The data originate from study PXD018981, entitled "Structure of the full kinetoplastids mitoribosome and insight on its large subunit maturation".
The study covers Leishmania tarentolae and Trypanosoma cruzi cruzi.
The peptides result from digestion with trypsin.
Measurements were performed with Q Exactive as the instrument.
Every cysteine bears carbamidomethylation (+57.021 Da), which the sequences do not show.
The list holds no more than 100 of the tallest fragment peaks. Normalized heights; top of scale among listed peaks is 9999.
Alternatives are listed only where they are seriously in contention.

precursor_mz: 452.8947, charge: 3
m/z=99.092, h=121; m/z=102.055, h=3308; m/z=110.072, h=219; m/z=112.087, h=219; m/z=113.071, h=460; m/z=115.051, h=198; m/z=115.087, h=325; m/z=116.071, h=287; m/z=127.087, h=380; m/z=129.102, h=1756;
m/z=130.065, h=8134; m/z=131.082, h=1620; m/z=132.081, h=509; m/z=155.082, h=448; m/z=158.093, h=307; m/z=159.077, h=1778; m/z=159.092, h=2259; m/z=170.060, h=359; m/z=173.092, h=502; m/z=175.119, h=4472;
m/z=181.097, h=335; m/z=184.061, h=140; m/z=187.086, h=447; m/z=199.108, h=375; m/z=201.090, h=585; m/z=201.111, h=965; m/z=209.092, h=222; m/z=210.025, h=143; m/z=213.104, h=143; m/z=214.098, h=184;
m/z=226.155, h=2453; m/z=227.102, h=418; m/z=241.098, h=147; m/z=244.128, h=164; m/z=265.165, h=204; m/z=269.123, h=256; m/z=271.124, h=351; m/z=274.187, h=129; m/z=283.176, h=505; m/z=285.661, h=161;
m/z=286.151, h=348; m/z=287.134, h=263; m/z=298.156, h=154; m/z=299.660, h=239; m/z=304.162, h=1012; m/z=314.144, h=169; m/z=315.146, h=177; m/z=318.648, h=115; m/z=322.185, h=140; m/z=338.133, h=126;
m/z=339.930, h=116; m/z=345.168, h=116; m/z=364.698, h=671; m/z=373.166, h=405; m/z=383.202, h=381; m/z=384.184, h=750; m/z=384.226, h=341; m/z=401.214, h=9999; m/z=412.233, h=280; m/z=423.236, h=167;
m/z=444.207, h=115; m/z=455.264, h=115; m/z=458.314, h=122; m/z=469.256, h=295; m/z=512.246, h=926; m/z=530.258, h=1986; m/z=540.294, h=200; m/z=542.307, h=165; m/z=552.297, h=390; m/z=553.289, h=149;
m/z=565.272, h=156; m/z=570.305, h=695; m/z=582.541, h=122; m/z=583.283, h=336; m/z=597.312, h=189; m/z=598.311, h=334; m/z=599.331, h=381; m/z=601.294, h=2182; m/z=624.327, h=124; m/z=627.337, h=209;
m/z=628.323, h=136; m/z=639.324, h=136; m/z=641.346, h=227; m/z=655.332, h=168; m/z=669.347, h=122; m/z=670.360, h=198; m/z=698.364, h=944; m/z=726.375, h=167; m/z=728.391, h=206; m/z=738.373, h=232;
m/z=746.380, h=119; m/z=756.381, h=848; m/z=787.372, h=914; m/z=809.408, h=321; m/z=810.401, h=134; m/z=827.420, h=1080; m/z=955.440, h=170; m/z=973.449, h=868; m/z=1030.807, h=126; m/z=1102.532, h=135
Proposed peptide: TGPKWWAEPER 0.99
PTMs: none
Error: +0.0 ppm
Matched intensity: 67%
Species: Leishmania tarentolae
Observed mass: 1355.662 Da
Peak annotations: 102.055 [Imm-E] | 112.087 [Imm-R-NH3] | 127.087 [internal GP-CO] | 131.082 [a2] | 155.082 [internal GP] | 158.093 [y1-NH3] | 159.077 [b2] | 159.092 [Imm-W] | 175.119 [y1] | 199.108 [internal EP-CO] | 201.111 [y3^2] | 209.092 [internal EP-H2O] | 226.155 [internal PK] | 227.102 [internal EP] | 283.176 [internal GPK] | 286.151 [y2-H2O] | 287.134 [y2-NH3] | 304.162 [y2] | 373.166 [internal WW] | 383.202 [y3-H2O] | 384.184 [y3-NH3] | 384.226 [b4] | 401.214 [y3] | 412.233 [internal PKW] | 444.207 [internal WWA] | 469.256 [internal GPKW] | 512.246 [y4-H2O] | 530.258 [y4] | 542.307 [a5] | 552.297 [b5-H2O] | 570.305 [b5] | 583.283 [y5-H2O] | 598.311 [internal PKWW] | 601.294 [y5] | 669.347 [internal PKWWA] | 728.391 [a6] | 738.373 [b6-H2O] | 756.381 [b6] | 787.372 [y6] | 809.408 [b7-H2O] | 810.401 [b7-NH3] | 827.420 [b7] | 955.440 [y7-H2O] | 973.449 [y7]